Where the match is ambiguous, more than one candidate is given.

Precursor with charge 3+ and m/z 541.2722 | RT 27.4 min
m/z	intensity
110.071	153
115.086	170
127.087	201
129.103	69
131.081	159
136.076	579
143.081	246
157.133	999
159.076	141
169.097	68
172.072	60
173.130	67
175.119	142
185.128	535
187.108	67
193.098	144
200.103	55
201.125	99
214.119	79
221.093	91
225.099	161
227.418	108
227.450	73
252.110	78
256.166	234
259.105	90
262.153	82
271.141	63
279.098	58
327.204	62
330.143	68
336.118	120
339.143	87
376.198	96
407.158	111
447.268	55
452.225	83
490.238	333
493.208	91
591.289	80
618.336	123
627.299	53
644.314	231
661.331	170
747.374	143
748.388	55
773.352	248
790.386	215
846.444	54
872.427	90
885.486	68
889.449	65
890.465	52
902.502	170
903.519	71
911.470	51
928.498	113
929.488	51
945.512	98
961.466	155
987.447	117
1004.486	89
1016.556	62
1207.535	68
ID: ALAAAGYDVEK[Carbamyl]NNSR 90%
PTMs: carbamylation on K11 | Monoisotopic mass: 1620.7856 Da | Mass error: +5.6 ppm | Cleavages seen: 11 of 14 | Precursor neutral mass: 1620.795 Da | Order not fixed by the main ion series: A1-L2, A5-Y7
Peak identities:
internal AA-28	115.086
imm. Y	136.076
internal AA	143.081
a2	157.133
y1	175.119
b2	185.128
internal GY-28	193.098
internal AAG	200.103
internal AAA	214.119
internal GY	221.093
b3	256.166
y2	262.153
internal AAAG	271.141
internal YD	279.098
b4	327.204
internal GYD	336.118
y3	376.198
internal AGYD	407.158
y4	490.238
b7	618.336
y5-17	644.314
y5	661.331
y6-17	773.352
y6	790.386
y7-17	872.427
y7	889.449
b10	961.466
y8-17	987.447
y8	1004.486
y10-17	1207.535

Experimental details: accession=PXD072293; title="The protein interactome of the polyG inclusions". Origin (species): Homo sapiens. Conditions of this sample: strain: HEK293T; material: cells; genotype: nuclear polyG-EGFP overexpression; treatment: transfection with polyG-EGFP plasmid; time: 48 hours post transfection; extract: purified sarcosyl-insoluble inclusion fraction. The digestion used trypsin. Instrument and fragmentation method: timsTOF Pro, HCD.